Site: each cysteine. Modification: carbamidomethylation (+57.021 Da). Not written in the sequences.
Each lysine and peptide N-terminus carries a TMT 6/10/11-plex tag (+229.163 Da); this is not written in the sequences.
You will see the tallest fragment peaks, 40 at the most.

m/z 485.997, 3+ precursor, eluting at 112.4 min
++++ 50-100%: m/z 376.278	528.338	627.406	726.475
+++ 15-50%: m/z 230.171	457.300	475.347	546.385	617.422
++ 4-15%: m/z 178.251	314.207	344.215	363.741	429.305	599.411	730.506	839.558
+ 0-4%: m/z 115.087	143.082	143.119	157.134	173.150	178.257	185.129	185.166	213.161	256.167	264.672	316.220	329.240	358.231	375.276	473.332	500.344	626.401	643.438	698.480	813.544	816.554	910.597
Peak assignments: 376.278 [y1 +K]; 475.347 [y2 +V]; 546.385 [y3 +A]; 617.422 [y4 +A]; 730.506 [y5 +L]; 500.344 [y8^2 +AVV]; 344.215 [b1 +N]; 457.300 [b2 +L]; 528.338 [b3 +A]; 627.406 [b4 +V]; 726.475 [b5 +V]; 839.558 [b6 +L]; 910.597 [b7 +A]; 599.411 [y4-H2O]; 316.220 [a1]; 429.305 [a2]; 698.480 [a5]; 115.087 [internal AA-CO]; 143.082 [internal AA]; 157.134 [internal LA-CO]; 185.129 [internal LA]; 185.166 [internal VL-CO]; 213.161 [internal VL]; 256.167 [internal LAA]; 230.171 [cleaved tag]
Match: NLAVVLAAVK, 99%
Modified residues: only the fixed ones
Chemical formula: C62[13C]8H124N14[15N]2O16
Share of listed intensity explained: 92%
Backbone bonds with an ion: 9 of 9
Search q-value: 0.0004
Measured neutral mass: 1454.969 Da

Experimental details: Biological source: Desulfitobacterium hafniense DCB-2. Recorded for this sample: strain: DCB-2; material: cells; extract: OFF-Gel peptide fraction; fraction: 12. Proteolysis was carried out with trypsin. MS instrument: Orbitrap Fusion Lumos | fragmentation: HCD.